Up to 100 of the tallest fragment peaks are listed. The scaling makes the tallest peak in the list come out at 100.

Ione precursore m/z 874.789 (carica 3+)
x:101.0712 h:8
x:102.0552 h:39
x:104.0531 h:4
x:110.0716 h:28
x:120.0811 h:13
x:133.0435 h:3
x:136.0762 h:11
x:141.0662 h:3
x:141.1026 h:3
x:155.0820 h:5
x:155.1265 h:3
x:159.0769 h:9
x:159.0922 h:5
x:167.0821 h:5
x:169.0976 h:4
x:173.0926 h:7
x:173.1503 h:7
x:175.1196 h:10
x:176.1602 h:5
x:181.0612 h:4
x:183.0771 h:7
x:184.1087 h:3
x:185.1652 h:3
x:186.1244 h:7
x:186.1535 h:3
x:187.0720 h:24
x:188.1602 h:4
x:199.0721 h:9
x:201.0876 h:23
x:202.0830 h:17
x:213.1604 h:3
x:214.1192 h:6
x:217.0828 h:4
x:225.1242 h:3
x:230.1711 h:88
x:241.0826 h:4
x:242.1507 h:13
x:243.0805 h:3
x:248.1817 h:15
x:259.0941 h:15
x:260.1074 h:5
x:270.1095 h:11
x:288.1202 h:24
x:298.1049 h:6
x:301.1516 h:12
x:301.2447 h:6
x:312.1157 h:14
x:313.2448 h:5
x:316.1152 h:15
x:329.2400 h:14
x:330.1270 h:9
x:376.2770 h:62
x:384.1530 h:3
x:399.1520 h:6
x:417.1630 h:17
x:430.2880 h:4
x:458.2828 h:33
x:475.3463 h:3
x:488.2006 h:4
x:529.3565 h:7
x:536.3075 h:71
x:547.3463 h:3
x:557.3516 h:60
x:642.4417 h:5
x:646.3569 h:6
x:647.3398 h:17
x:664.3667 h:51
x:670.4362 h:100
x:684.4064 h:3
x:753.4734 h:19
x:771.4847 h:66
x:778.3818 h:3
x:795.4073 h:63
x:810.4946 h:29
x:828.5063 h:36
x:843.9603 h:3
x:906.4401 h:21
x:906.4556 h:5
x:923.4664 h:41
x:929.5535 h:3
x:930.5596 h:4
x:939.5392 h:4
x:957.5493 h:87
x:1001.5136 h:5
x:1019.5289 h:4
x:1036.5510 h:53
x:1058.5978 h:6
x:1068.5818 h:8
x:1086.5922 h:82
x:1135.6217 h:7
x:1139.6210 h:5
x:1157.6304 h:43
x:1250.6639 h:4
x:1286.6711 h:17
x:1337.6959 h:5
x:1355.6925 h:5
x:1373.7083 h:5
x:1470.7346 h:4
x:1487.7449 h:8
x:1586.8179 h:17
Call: (+229.16)-VEVITGEEAESNVLQMQC(+57.02)K(+229.16)
Est. probability: 99%
Modified residues: a TMT 6/10/11-plex tag on the N-terminus, carbamidomethylation on C18 and a TMT 6/10/11-plex tag on K19
Molecular formula: C105[13C]8H190N26[15N]2O38S2
Calculated mass: 2621.3446 Da
Matched intensity: 88%
Backbone bonds with an ion: 18 of 18
Order not shown by the fragments: none
Fragment matches:
- imm Q, 101.0712
- imm E, 102.0552
- imm M, 104.0531
- imm C(cam), 133.0435
- int(TG-H2O), 141.0662
- int(TG), 159.0769
- int(EA-CO), 173.0926
- int(EA-H2O), 183.0771
- int(VI-CO), 185.1652
- int(NV-CO), 186.1244
- int(GE), 187.0720
- int(ES-H2O), 199.0721
- int(EA), 201.0876
- int(SN), 202.0830
- int(VI), 213.1604
- int(NV), 214.1192
- int(ES), 217.0828
- cleaved tag, 230.1711
- int(EE-H2O), 241.0826
- int(LQ), 242.1507
- int(EE), 259.0941
- int(QM), 260.1074
- int(TGE-H2O), 270.1095
- int(TGE), 288.1202
- int(GEE-H2O), 298.1049
- int(SNV), 301.1516
- a_1, 301.2447
- int(GEE), 316.1152
- b_1, 329.2400
- y_1, 376.2770
- int(TGEE), 417.1630
- a_2, 430.2880
- b_2, 458.2828
- a_3, 529.3565
- y_2, 536.3075
- b_3, 557.3516
- a_4, 642.4417
- y_3-H2O, 646.3569
- y_3-NH3, 647.3398
- y_3, 664.3667
- b_4, 670.4362
- b_5-H2O, 753.4734
- b_5, 771.4847
- y_4-NH3, 778.3818
- y_4, 795.4073
- b_6-H2O, 810.4946
- b_6, 828.5063
- y_5-NH3, 906.4401
- y_5, 923.4664
- a_7, 929.5535
- b_7-H2O, 939.5392
- b_7, 957.5493
- y_6-NH3, 1019.5289
- y_6, 1036.5510
- a_8, 1058.5978
- b_8-H2O, 1068.5818
- b_8, 1086.5922
- y_7, 1135.6217
- b_9-H2O, 1139.6210
- b_9, 1157.6304
- b_10, 1286.6711
- b_11-H2O, 1355.6925
- b_11, 1373.7083
- b_12-NH3, 1470.7346
- b_12, 1487.7449
- b_13, 1586.8179

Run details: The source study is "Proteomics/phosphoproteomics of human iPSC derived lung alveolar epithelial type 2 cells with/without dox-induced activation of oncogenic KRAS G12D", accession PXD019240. The sample was prepared from Homo sapiens. Experimental condition: strain: iPSC line with NKX2-1 GFP and SFTPC tdTomato reporters; material: iPSC-derived alveolar epithelial type 2 cells; genotype: doxycycline-inducible KRAS G12D in AAVS1; extract: whole proteome; tmt mix: doxycycline vs vehicle. The peptides come from proteins digested with trypsin. The experiment used Q Exactive HF-X as its mass spectrometer. These are deconvoluted peaks, so an ion of higher charge, the precursor included, can appear at its 1+ m/z.